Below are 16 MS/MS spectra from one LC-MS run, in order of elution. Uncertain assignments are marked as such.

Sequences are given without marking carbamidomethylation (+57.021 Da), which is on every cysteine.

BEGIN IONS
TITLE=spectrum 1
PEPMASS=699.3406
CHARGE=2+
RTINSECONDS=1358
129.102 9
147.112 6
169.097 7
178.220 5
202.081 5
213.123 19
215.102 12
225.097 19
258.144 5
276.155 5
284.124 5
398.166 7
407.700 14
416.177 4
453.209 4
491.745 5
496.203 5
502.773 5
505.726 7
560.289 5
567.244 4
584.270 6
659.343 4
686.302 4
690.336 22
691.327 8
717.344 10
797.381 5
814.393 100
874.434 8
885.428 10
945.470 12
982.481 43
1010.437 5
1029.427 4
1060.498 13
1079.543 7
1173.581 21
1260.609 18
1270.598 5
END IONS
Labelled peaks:
690.336,prec-H2O++
1173.581,y12
225.097,b2
1260.609,y13
1060.498,y11
945.470,y10
874.434,y9
453.209,b4
659.343,y7
Peptide: HSLDASQGTATGPR
Certainty: 90%
Precursor mass error: -2.0 ppm
Matched intensity: 26%
Organism: Homo sapiens
Order not fixed by the main ion series: S6-Q7, G8-R14

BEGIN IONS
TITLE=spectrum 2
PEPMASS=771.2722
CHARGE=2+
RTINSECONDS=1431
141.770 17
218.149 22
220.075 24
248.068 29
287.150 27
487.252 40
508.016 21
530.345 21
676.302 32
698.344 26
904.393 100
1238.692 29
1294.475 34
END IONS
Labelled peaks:
904.393,y9
1294.475,y12
676.302,y7
248.068,b2
220.075,a2
Peptide: SCDCDPMGSQDGGR
Certainty: 60%

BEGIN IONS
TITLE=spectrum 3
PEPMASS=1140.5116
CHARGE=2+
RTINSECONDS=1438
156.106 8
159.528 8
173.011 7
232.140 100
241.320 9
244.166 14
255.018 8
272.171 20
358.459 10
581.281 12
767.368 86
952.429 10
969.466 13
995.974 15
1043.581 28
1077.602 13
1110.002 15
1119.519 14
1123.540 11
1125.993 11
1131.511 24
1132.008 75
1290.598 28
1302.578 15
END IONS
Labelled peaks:
232.140,y2
767.368,y13++
1132.008,prec-NH3++
1290.598,y11
1131.511,prec-H2O++
995.974,y18++
969.466,y8
581.281,y5
952.429,y8-NH3
Peptide: CEAVTADSRPHSPQYPHDGR
Certainty: 90%
Precursor mass error: -2.2 ppm
Matched intensity: 66%
Organism: Homo sapiens
Order not fixed by the main ion series: C1-E2, A3-D7, S8-R9, P10-S12, P13-Y15, P16-D18, G19-R20

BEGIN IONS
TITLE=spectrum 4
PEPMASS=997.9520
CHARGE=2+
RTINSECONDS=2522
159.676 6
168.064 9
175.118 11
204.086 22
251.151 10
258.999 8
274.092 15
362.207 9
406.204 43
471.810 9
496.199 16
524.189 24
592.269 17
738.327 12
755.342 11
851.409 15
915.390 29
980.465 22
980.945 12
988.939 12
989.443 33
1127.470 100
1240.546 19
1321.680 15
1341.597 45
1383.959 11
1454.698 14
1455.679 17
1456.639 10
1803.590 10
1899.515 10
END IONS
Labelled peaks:
1127.470,y11
1341.597,y13
406.204,y4
989.443,prec-NH3++
915.390,y9
524.189,b5-NH3
1240.546,y12
592.269,y6
851.409,b8-NH3
1454.698,y14
738.327,b7-NH3
988.939,prec-H2O++
755.342,b7
175.118,y1
1456.639,b14-H2O
251.151,internal HL
Peptide: QSGMHLTLPDAHDADSGSR
Certainty: 90%
Precursor mass error: -0.9 ppm
Matched intensity: 68%
Organism: Homo sapiens
Order not fixed by the main ion series: Q1-H5, P9-D10, A11-D13, A14-D15, S16-S18

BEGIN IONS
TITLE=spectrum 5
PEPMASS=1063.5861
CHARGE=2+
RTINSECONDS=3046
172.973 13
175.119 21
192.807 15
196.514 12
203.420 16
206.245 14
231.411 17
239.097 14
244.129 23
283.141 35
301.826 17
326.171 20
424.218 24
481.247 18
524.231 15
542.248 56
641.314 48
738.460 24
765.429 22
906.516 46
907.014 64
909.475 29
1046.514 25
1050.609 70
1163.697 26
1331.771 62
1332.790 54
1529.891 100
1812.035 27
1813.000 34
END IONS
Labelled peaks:
1529.891,y15
1050.609,y10
907.014,y19++ iso1
1331.771,y13
906.516,y19++
283.141,internal GAPG
1812.035,y19
1163.697,y11
738.460,y6
244.129,b3
765.429,y15++
175.119,y1
Peptide: SVGAPGGAPTPALGPSAPQKPLR
Certainty: 90%
Precursor mass error: -3.2 ppm
Matched intensity: 54%
Organism: Homo sapiens
Order not fixed by the main ion series: S1-G3, P5-A8, P9-T10, P11-A12, G14-A17, P18-L22

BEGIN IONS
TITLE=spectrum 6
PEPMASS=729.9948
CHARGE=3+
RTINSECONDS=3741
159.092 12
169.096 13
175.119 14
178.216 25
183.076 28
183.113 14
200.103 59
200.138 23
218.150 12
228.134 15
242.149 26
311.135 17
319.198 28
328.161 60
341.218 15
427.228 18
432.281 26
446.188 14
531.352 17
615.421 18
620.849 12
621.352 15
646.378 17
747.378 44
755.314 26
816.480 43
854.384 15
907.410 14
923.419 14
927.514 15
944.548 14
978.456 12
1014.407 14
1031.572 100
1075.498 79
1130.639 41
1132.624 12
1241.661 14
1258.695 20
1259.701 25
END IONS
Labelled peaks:
1075.498,y9
747.378,y6
755.314,b6
854.384,b7
228.134,internal AGV
907.410,y7
175.119,y1
1014.407,b8
Peptide: HYYYAGVCVPACPPNTYR
Certainty: 90%
Precursor mass error: -1.8 ppm
Matched intensity: 22%
Organism: Homo sapiens
Order not fixed by the main ion series: H1-G6, P10-A11, P13-Y17
Probably co-isolated: AQQVSQGLDVLTAK (2+, m/z 729.40): b2 200.103, y2 218.150, y3 319.198, b3 328.161, b4 427.228, y4 432.281, y5 531.352, y6 646.378, y8 816.480, y10 1031.572, y11 1130.639, y12 1258.695

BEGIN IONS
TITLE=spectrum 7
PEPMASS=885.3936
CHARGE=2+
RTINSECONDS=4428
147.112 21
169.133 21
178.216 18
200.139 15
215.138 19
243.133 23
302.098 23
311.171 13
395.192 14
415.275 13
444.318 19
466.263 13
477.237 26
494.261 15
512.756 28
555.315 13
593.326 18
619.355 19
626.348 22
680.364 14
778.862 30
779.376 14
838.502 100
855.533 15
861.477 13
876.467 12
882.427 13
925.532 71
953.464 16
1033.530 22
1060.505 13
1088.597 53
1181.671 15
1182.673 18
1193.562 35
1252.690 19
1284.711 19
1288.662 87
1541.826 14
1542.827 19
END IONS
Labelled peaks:
1193.562,y11
302.098,b3
1033.530,y10
147.112,y1
444.318,y4
861.477,y8
Peptide: GDEFQCGDGTCVLAIK
Certainty: 90%
Precursor mass error: -1.9 ppm
Matched intensity: 14%
Organism: Homo sapiens
Order not fixed by the main ion series: G1-E3, F4-Q5, G7-D8, G9-V12, L13-I15

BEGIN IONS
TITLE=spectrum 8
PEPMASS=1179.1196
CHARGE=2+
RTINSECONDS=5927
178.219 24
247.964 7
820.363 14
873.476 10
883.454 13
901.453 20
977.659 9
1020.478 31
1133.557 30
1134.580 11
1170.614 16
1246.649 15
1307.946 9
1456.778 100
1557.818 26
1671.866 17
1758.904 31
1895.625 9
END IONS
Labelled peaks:
1456.778,y12
1758.904,y15
1020.478,y8
1133.557,y9
1557.818,y13
901.453,b8
1671.866,y14
1170.614,prec-NH3++
1246.649,y10
820.363,y6
883.454,b8-H2O
Peptide: KIEEVSNTPLLLTVEVQECR
Certainty: 90%
Precursor mass error: -2.6 ppm
Matched intensity: 80%
Organism: Homo sapiens
Order not fixed by the main ion series: K1-V5, P9-L10, T13-V14, E15-R20

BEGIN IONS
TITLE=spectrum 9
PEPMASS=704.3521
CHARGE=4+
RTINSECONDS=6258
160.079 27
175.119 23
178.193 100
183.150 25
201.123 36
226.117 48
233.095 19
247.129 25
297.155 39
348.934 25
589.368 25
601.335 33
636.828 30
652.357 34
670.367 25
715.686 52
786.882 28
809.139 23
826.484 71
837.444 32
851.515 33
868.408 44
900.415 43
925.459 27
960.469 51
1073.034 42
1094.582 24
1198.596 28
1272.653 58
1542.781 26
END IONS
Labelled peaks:
1272.653,y10
715.686,y18+++
960.469,y16++
868.408,y14++
900.415,y7
1073.034,y18++
297.155,internal PQA
652.357,b7-H2O
636.828,y10++
786.882,y13++
1542.781,b15
670.367,b7
233.095,b2
Peptide: MTGLGPLPQALYNGEPFKHEEMNIK
Certainty: 90%
Precursor mass error: -3.1 ppm
Matched intensity: 45%
Organism: Homo sapiens
Order not fixed by the main ion series: M1-T2, G3-L7, P8-Q9, A10-L11, N13-E15, P16-K18, H19-K25

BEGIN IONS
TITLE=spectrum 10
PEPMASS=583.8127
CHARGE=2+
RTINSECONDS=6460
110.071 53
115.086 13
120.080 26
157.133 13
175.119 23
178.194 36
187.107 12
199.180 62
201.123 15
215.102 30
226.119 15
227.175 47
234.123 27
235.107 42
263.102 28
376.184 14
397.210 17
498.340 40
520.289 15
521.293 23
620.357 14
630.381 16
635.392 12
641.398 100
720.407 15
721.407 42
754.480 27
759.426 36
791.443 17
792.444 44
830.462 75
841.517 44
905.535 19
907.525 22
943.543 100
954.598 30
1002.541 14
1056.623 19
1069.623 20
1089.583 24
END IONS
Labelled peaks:
235.107,a2
263.102,b2
120.080,imm. F
175.119,y1
791.443,y7
520.289,y4
720.407,y6
376.184,b3
Peptide: DFLATVPTFR
Certainty: 90%
Precursor mass error: -2.0 ppm
Matched intensity: 14%
Organism: Homo sapiens
Order not fixed by the main ion series: D1-F2, T5-V6, P7-F9

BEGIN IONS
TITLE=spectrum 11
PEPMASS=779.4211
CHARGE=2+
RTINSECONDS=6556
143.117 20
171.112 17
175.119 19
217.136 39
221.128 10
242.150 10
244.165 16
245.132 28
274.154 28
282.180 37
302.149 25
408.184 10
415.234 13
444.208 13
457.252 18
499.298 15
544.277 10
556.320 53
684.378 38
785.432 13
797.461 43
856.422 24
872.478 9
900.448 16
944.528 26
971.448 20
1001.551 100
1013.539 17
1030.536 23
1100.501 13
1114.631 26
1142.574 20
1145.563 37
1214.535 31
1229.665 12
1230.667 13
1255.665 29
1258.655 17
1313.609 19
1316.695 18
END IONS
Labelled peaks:
1001.551,y10
556.320,y6
797.461,y8
684.378,y7
1114.631,y11
944.528,y9
143.117,a2
175.119,y1
1316.695,y13
171.112,b2
499.298,y5
1230.667,y12 iso1
444.208,b5
1229.665,y12
242.150,b3
Peptide: GLASDLGFLQGPGAVR
Certainty: 99%
Precursor mass error: -2.2 ppm
Matched intensity: 45%
Organism: Homo sapiens
Order not fixed by the main ion series: G1-L2, P12-V15

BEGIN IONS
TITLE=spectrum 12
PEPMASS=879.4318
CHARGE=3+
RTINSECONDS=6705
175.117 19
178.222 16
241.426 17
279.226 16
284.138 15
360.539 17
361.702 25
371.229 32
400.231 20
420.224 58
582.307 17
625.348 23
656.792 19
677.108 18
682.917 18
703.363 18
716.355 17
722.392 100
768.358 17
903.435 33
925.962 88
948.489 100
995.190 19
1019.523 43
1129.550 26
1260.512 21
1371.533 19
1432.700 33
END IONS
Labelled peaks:
722.392,y6
948.489,y8
925.962,y17++
420.224,internal PPQP
1019.523,y9
361.702,y6++
625.348,y5
400.231,y3
175.117,y1
768.358,b8-H2O
716.355,y12++
284.138,internal PW
Peptide: GLTWDAAAPPGPAPWEAPEPPQPQR
Certainty: 90%
Precursor mass error: -3.2 ppm
Matched intensity: 61%
Organism: Homo sapiens
Order not fixed by the main ion series: G1-A8, P9-A13, P14-E16, P18-E19, P21-Q22, P23-Q24

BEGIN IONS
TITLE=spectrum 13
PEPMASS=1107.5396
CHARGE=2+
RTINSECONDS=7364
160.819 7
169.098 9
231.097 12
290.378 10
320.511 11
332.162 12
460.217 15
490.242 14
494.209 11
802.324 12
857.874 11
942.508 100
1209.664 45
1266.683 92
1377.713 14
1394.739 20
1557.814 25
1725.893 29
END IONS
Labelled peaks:
942.508,y8
1266.683,y12
1209.664,y11
1725.893,y16
1557.814,y14
1394.739,y13
460.217,internal PAYQ
1377.713,y13-NH3
490.242,y4
231.097,a2
332.162,internal PAY
802.324,b7-H2O
169.098,internal PA
Peptide: EEETPAYQGPGIPELLSPMR
Certainty: 90%
Precursor mass error: -1.3 ppm
Matched intensity: 89%
Organism: Homo sapiens
Order not fixed by the main ion series: E1-T4, P5-A6, P10-I12, P13-L16, S17-R20

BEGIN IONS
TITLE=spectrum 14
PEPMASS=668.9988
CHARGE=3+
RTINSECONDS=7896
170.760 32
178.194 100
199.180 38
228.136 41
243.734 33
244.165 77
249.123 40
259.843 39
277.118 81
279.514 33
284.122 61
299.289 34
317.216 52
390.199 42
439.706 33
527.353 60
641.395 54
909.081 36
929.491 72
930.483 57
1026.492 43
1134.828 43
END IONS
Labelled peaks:
277.118,b2
929.491,y9
527.353,y5
641.395,y6
317.216,y3
1026.492,y10-NH3
390.199,b3
249.123,a2
Peptide: FELLGCELNGCANPLGLK
Certainty: 90%
Precursor mass error: -3.1 ppm
Matched intensity: 40%
Organism: Homo sapiens
Order not fixed by the main ion series: F1-E2, L4-N9, G10-A12, P14-L15, G16-K18

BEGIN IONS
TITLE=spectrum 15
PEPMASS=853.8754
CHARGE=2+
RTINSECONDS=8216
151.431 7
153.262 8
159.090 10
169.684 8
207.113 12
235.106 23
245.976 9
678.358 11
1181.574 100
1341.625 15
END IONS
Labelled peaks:
1181.574,y10
235.106,b2
1341.625,y11
207.113,a2
678.358,y6
Peptide: AYMCPFMQFIEGGR
Certainty: 90%
Precursor mass error: -3.1 ppm
Matched intensity: 80%
Order not fixed by the main ion series: A1-Y2, P5-Q8, F9-R14

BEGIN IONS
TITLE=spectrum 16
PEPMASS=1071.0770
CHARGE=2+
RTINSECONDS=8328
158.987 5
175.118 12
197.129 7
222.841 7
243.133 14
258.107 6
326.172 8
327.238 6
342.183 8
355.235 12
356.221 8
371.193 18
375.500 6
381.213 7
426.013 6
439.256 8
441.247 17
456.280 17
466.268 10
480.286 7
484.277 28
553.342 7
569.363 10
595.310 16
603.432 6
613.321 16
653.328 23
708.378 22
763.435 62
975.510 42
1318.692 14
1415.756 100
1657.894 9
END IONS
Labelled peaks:
1415.756,y13
763.435,y7
975.510,y9
484.277,b5
653.328,internal PPFVPD
708.378,y13++
371.193,b4
441.247,internal PPFV
456.280,a5
595.310,internal PDPSVV
243.133,b2
1318.692,y12
355.235,internal AGLI
466.268,b5-H2O
1657.894,y15
342.183,internal PPF
381.213,y3
480.286,y4
197.129,internal VP
258.107,internal EAG
Peptide: LEAGLIEPPFVPDPSVVYAK
Certainty: 85%
Precursor mass error: -2.9 ppm
Matched intensity: 81%
Organism: Homo sapiens
Order not fixed by the main ion series: L1-E2, A3-G4, I6-E7, P9-V11, P12-D13, P14-V16, Y18-K20

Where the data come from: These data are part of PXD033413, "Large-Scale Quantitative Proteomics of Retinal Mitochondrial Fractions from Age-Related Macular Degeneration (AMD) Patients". Taxonomy: Homo sapiens. Sample details: material: retinal pigment epithelium, organelle-enriched fraction; clinical group: no AMD (Minnesota Grading System stage 1). The sample was digested using trypsin. MS/MS acquired on Orbitrap Fusion Lumos.